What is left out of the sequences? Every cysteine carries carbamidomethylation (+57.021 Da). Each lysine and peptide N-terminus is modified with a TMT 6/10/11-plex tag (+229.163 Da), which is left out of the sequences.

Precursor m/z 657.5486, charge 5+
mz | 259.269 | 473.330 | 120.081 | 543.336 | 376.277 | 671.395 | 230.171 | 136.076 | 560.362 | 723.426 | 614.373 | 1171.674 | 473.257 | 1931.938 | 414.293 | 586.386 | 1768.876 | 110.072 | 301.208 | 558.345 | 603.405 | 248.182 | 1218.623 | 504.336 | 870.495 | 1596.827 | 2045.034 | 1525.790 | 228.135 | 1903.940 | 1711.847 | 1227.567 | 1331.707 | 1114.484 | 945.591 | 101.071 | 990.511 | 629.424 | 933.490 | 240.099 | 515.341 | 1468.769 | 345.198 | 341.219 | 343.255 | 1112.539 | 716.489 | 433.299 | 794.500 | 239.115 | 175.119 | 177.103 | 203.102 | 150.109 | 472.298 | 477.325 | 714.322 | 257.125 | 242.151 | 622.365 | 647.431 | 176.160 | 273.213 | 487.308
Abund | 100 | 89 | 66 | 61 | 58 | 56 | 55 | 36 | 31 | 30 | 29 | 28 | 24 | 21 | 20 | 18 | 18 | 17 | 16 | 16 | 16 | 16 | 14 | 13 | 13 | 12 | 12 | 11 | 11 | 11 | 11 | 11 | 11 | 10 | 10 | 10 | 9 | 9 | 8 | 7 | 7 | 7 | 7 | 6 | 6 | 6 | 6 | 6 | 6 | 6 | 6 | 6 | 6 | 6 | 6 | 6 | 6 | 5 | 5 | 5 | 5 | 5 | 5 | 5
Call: AIEAGFDGVEIHGAN[Deamidated]GYLIQQFYSPK
Conf.: 95%
Other contenders: nothing close
Modified residues: deamidation on N15
Formula: C146[13C]8H229N33[15N]2O44
Calculated monoisotopic mass: 3282.6967 Da
Mass error: +3.0 ppm
Explained intensity: 65%
Backbone bonds with an ion: 21 of 25
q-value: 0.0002
Observed mass: 3282.707 Da
Order not fixed by the main ion series: F6-D7, V9-E10, I19-Q21
Ions assigned: y(1) 376.277 | y(2) 473.330 | y(3) 560.362 | y(4) 723.426 | y(5) 870.495 | b(1) 301.208 | b(2) 414.293 | b(3) 543.336 | b(4) 614.373 | b(5) 671.395 | b(7) 933.490 | b(8) 990.511 | b(10) 1218.623 | b(11) 1331.707 | b(12) 1468.769 | b(13) 1525.790 | b(14) 1596.827 | b(15) 1711.847 | b(16) 1768.876 | b(17) 1931.938 | b(18) 2045.034 | a(1) 273.213 | a(3) 515.341 | a(17) 1903.940 | internal-IQ 242.151 | internal-QQ 257.125 | immonium Q 101.071 | immonium H 110.072 | immonium F 120.081 | immonium Y 136.076 | tag ion 230.171

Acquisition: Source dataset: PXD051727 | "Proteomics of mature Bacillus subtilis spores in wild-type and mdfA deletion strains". Organism: Bacillus subtilis PY79. Conditions of this sample: strain: PY79; material: mature spores; extract: high pH reversed-phase peptide fraction; fraction: 4. The sample was digested using trypsin. The mass spectrometer used for acquisition was Orbitrap Fusion.